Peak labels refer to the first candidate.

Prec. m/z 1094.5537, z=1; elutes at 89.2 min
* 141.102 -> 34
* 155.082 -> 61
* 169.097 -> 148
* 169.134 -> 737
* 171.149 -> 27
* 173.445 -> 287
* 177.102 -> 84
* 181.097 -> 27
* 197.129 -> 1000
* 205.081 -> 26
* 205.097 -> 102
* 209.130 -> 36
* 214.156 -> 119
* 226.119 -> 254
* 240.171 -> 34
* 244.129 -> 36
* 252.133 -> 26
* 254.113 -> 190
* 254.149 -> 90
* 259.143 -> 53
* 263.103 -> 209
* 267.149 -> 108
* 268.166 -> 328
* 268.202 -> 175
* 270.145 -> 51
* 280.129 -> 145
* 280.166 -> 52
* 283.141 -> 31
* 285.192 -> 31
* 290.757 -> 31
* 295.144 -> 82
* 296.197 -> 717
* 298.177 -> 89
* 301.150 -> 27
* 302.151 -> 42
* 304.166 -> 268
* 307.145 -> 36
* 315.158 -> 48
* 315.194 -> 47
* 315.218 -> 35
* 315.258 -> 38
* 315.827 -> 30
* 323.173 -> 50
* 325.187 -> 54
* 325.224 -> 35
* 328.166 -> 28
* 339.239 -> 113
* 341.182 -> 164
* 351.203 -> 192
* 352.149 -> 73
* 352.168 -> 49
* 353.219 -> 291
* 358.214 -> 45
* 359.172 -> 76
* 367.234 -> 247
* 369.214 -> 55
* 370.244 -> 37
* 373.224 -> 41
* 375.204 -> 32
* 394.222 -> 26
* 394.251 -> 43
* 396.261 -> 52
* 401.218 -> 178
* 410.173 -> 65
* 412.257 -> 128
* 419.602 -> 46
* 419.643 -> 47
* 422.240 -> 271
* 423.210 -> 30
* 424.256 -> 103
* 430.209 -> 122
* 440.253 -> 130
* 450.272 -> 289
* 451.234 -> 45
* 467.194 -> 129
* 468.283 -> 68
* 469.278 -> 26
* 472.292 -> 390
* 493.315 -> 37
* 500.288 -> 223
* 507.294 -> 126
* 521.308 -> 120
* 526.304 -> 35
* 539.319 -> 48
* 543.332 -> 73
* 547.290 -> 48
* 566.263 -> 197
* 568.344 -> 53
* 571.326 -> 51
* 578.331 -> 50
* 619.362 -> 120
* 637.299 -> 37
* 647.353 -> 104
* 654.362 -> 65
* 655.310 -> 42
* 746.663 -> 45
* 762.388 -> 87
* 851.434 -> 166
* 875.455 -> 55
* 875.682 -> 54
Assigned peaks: {"205.081": "y2+ +DA", "352.149": "y3+ +F", "655.310": "y6+ +VGF", "851.434": "y8+ +PV", "244.129": "b3+ +ATA", "341.182": "b4+ +P", "440.253": "b5+ +V", "539.319": "b6+ +V", "637.299": "y6-H2O+", "422.240": "b5-H2O+", "521.308": "b6-H2O+", "578.331": "b7-H2O+", "412.257": "a5+"}
Rank 1: ATAPVVGFFDA, probable, 90%
Elemental formula: C52H75N11O15 | Explained intensity: 11% | Cleavages seen: 6 of 10 | Taxon: Homo sapiens

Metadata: The biological source of the sample is Homo sapiens. HLA class I immunopeptidome of a patient-derived epithelioid mesothelioma cell line, explored to find candidate tumor antigens (cancer testis antigens, endogenous retrovirus-derived and modified peptides) for vaccines. HLA-I peptides were immunoprecipitated from one cell line and fractionated into 10 pooled RP-HPLC fractions, each analysed by LC-MS/MS. The peptides were measured without protease digestion. Instrument = Orbitrap Fusion.